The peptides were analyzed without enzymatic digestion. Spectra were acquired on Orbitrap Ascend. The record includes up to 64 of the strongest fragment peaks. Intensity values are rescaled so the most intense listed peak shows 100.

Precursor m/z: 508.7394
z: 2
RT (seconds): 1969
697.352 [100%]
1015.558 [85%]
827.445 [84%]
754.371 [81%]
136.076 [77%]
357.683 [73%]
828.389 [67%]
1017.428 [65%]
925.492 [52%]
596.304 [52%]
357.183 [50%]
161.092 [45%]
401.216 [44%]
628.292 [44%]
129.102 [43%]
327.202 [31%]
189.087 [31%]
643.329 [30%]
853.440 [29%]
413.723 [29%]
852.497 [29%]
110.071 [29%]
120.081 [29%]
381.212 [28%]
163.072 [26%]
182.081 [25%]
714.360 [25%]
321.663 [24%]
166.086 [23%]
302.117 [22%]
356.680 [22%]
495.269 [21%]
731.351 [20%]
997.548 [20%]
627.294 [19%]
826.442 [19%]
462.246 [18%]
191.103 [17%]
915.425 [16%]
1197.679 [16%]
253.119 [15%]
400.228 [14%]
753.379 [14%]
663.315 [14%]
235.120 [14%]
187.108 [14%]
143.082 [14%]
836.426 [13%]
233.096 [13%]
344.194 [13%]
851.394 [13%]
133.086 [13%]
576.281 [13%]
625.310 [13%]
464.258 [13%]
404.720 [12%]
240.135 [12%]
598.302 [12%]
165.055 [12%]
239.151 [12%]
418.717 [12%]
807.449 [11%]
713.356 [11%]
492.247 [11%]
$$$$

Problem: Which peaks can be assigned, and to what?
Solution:
- 697.35: y6
- 828.39: y7
- 596.30: y5
- 161.09: a2
- 189.09: b2
- 120.08: imm. F
- 381.21: y3
- 166.09: y1
- 302.12: b3-H2O
- 915.43: y8
- 253.12: y2
- 344.19: int SQK
- 851.39: b8
- 492.25: y4-NH3

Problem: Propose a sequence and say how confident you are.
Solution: TSMTSQKSF - near certain, 99%

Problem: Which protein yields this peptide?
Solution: Transforming acidic coiled-coil-containing protein 1 (TACC1, O75410), residues 659 to 667.